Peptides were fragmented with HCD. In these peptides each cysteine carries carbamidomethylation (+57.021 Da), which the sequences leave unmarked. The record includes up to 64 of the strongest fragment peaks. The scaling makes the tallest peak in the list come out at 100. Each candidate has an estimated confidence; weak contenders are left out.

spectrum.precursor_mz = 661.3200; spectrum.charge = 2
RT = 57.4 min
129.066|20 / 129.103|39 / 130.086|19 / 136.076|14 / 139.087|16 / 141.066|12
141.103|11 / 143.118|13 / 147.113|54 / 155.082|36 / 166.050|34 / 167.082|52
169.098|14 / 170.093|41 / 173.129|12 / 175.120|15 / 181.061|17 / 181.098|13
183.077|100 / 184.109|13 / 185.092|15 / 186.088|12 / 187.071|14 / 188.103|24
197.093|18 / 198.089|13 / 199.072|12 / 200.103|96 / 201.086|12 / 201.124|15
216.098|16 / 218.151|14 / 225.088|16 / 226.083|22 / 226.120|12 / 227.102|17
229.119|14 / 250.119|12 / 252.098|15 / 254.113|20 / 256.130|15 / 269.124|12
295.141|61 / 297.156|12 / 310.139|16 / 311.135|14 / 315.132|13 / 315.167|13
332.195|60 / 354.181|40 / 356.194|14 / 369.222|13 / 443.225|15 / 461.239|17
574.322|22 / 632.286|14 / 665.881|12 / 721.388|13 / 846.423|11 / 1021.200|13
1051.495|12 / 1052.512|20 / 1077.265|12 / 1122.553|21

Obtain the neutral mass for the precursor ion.
Taking the proton mass 1.00728 off the m/z and then multiplying by 2 gives 1320.625 Da.

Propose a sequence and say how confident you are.
1. AQADSQFLENAK 99%

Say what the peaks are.
y1-H2O	129.103
y1-NH3	130.086
y1	147.113
b2-NH3	183.077
b2	200.103
y2-NH3	201.124
y2	218.151
b3-NH3	254.113
QAD internal	315.132
y3-NH3	315.167
y3	332.195
y4-H2O	443.225
y4	461.239
y5	574.322
y6	721.388
y9	1051.495
y10	1122.553

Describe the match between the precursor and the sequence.
The m/z should be 661.3228 in theory, so the error is -4.2 ppm.

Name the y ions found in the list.
y1, y2, y3, y4, y5, y6, y9 and y10.